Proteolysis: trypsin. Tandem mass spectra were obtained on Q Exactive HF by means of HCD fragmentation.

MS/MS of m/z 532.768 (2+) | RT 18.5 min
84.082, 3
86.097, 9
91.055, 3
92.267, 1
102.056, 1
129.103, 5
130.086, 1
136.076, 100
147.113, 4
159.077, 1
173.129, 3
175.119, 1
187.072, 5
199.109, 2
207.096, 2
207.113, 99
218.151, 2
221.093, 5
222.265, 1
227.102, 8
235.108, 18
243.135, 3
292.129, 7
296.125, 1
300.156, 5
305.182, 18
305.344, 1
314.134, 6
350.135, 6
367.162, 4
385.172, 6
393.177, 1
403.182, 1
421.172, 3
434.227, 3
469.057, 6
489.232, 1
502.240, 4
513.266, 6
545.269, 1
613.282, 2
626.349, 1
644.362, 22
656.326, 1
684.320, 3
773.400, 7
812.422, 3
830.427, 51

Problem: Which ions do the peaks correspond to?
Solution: Imm-K-NH3 at 84.082 | Imm-L/I at 86.097 | Imm-E at 102.056 | y1-H2O at 129.103 | y1-NH3 at 130.086 | Imm-Y at 136.076 | y1 at 147.113 | internal-SA at 159.077 | internal-GE at 187.072 | internal-PE-CO at 199.109 | a2 at 207.113 | y2 at 218.151 | internal-YG at 221.093 | internal-PE at 227.102 | b2 at 235.108 | internal-EL at 243.135 | b3 at 292.129 | internal-PES-H2O at 296.125 | internal-GEL at 300.156 | y3 at 305.182 | internal-PES at 314.134 | internal-YGE at 350.135 | internal-PESA at 385.172 | a4 at 393.177 | b4 at 421.172 | y4 at 434.227 | y5-H2O at 513.266 | y6-H2O at 626.349 | y6 at 644.362 | y7 at 773.400 | y8-H2O at 812.422 | y8 at 830.427

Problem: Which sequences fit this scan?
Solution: AYGELPESAK
Est. probability: 0.99

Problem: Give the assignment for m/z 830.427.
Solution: The peak at m/z 830.427 is the ion y8, which here means the last 8 residues (GELPESAK), charge 1+.

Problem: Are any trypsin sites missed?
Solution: No site was missed.